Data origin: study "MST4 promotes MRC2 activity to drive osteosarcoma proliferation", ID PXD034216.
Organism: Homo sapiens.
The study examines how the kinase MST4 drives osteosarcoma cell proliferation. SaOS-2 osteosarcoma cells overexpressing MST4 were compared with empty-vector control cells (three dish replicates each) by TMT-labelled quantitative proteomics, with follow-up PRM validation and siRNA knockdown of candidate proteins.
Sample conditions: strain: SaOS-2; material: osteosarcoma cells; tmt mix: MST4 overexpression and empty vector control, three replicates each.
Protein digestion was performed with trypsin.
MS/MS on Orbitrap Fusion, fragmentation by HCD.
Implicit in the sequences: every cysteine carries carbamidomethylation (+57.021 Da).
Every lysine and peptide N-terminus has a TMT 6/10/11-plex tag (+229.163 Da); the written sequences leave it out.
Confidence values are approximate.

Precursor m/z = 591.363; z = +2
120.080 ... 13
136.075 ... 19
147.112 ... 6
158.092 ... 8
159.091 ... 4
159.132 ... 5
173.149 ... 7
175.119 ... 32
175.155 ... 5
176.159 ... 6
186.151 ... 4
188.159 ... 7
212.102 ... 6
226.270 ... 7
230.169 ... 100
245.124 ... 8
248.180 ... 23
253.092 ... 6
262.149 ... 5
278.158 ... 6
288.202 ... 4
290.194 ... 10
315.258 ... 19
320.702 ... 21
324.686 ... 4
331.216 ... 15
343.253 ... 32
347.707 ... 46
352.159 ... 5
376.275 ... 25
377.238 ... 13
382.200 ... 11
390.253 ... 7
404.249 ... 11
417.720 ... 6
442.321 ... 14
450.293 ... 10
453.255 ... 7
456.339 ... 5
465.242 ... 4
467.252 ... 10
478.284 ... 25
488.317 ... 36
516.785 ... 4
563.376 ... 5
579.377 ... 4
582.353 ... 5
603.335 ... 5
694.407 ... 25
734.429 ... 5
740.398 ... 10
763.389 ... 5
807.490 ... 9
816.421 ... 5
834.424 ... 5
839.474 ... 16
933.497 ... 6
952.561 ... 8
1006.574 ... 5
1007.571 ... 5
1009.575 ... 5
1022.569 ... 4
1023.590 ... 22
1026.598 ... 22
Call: IVHDLISR [0.99]
PTMs: only the fixed ones | Chemical formula: C50[13C]4H93N14[15N]O14 | Monoisotopic mass: 1180.7131 Da | Share of listed intensity explained: 49% | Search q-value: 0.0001 | Protein: MMS19 nucleotide excision repair protein homolog (MMS19, Q96T76) | Position in protein: 196-203 | Protein's organism: Homo sapiens
Peak assignments: y(1)-NH3 158.092 | y(1) 175.119 | tag ion 230.169 | y(2)-NH3 245.124 | y(2) 262.149 | a(1) 315.258 | b(1) 343.253 | b(4)++ 347.707 | internal-VHD 352.159 | b(5)++ 404.249 | b(2) 442.321 | internal-VHDL 465.242 | y(4) 488.317 | b(3) 579.377 | precursor-H2O++ 582.353 | b(4) 694.407 | y(6) 740.398 | b(5) 807.490 | y(7) 839.474